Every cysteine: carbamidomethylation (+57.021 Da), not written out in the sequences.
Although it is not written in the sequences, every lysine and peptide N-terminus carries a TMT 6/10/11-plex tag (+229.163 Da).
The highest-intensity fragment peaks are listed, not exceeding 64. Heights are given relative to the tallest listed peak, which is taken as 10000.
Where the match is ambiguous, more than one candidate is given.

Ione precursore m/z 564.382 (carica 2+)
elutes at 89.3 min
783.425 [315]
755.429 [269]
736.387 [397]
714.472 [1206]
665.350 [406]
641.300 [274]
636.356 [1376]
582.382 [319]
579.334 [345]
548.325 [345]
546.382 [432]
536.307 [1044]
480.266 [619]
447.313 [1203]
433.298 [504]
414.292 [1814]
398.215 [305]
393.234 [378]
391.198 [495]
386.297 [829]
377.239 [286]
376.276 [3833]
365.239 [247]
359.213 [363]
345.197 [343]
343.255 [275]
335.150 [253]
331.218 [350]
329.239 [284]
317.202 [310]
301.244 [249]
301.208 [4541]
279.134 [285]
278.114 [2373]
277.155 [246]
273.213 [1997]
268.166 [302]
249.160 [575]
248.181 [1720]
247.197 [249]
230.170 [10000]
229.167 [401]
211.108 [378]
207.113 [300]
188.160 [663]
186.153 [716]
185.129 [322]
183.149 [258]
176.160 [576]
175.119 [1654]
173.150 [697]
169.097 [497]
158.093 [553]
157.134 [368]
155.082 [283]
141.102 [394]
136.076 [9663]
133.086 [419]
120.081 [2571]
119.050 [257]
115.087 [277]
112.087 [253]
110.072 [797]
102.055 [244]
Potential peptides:
  ALPAVAK (0.95)
PTMs: only the fixed ones; Calculated monoisotopic mass: 1126.7480 Da; Intensity explained: 41%; Cleavages seen: 5 of 6; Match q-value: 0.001; From protein: glutathione transferase (EMIHUDRAFT_439151, R1CQH2); Residues: 199-205; Taxon: Emiliania huxleyi
Fragment assignments: 230.170: cleaved tag | 268.166: int PAV | 273.213: a1 | 301.208: b1 | 376.276: y1 | 386.297: a2 | 414.292: b2 | 447.313: y2 | 546.382: y3 | 582.382: b4 | 714.472: y5

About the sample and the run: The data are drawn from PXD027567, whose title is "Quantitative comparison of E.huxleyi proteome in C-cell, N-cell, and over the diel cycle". Source species: Emiliania huxleyi. Proteolysis: trypsin. How were the spectra acquired? On Q Exactive HF, using HCD.